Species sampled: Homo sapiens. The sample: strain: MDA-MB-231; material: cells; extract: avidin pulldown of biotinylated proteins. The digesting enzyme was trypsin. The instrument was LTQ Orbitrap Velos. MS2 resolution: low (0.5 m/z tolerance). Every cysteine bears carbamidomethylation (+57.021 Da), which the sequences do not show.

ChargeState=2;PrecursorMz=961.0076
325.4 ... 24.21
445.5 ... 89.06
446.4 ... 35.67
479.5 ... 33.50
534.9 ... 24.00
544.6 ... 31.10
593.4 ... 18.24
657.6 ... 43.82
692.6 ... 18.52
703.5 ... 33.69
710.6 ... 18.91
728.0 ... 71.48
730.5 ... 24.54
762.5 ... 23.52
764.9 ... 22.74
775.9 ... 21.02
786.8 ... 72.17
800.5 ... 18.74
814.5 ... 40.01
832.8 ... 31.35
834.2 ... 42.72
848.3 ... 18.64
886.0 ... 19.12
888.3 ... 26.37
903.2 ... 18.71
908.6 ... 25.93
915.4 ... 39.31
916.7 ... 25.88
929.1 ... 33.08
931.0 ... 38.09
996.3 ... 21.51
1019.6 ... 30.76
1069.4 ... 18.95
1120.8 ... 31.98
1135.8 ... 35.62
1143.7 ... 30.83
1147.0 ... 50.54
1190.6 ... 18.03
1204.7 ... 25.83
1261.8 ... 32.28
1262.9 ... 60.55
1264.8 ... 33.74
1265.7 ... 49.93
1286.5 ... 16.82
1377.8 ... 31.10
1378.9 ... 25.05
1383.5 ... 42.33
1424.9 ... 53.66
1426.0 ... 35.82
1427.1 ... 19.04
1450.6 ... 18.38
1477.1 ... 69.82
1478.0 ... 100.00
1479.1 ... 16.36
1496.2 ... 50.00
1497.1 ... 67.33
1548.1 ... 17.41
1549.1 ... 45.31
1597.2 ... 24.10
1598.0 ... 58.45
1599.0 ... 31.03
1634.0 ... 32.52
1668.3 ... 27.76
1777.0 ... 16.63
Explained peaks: 325.4 is b3, 445.5 is y4, 446.4 is y4 isotope, 479.5 is b5-H2O, 544.6 is y5, 657.6 is y6, 786.8 is y7, 1019.6 is b9-NH3, 1135.8 is b10, 1147.0 is y10, 1261.8 is y11, 1264.8 is b11, 1377.8 is b12, 1378.9 is b12 isotope, 1424.9 is y12, 1426.0 is y12 isotope, 1597.2 is y14
Possible sequences:
  [Delta:H(2)C(2)]-NLATAYDNFVELVANLK, 0.85
  another sequence or form, 0.15
Calculated mass: 1919.9993 Da
Error: +0.7 ppm
Intensity explained: 31%
Backbone bonds with an ion: 8 of 16
Observed mass: 1920.001 Da
Residues the ladder does not order: N1-A3, T4-A5, N8-V10, A14-K17